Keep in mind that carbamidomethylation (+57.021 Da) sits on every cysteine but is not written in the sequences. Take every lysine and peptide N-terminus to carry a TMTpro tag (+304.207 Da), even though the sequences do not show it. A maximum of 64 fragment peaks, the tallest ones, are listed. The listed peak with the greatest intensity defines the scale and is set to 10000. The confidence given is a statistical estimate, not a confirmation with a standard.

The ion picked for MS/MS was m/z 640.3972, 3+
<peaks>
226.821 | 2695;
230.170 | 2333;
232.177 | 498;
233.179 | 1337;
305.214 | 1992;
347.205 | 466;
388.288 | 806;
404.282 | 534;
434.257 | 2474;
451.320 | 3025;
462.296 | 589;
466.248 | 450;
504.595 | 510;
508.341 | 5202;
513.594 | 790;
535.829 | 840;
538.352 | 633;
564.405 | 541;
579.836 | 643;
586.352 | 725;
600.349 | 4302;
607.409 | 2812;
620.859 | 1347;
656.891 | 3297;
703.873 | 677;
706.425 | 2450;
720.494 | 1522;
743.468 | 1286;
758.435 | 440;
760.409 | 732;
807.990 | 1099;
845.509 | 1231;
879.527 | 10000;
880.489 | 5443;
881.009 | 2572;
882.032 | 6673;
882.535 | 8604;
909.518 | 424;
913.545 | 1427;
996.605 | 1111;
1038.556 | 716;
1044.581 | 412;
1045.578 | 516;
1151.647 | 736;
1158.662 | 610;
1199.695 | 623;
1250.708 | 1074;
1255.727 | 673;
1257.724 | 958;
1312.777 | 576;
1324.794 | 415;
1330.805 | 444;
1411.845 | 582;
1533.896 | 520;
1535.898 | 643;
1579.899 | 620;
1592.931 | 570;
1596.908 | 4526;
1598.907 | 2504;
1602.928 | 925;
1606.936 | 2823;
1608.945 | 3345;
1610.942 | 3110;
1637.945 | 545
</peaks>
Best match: EGKFELVGK (confidence 0.99)
PTMs: only the fixed ones
Calculated monoisotopic mass: 1918.1709 Da
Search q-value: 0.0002
Protein: Homogentisate 1,2-dioxygenase (hmgA, Q6MIH3)
Measured neutral mass: 1918.170 Da
Residues whose order the peaks leave open: G2-K3
Fragment ions: 305.214 [whole tag], 434.257 [b1], 451.320 [y1], 462.296 [b3++], 508.341 [y2], 535.829 [b4++], 600.349 [b5++], 607.409 [y3], 656.891 [b6++], 706.425 [b7++], 720.494 [y4], 743.468 [y8++], 996.605 [y6], 1199.695 [b5], 1312.777 [b6], 1411.845 [b7]

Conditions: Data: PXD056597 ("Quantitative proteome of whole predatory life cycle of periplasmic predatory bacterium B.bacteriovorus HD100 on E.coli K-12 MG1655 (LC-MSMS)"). Sample from Bdellovibrio bacteriovorus HD100. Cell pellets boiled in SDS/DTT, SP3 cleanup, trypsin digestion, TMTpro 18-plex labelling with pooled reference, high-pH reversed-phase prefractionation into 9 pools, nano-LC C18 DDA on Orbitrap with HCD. The sample: strain: HD100 and K-12 MG1655; material: cell pellet; genotype: wild type; medium: Ca/HEPES buffer. The proteins were cleaved with trypsin. Instrument = Orbitrap Fusion Lumos.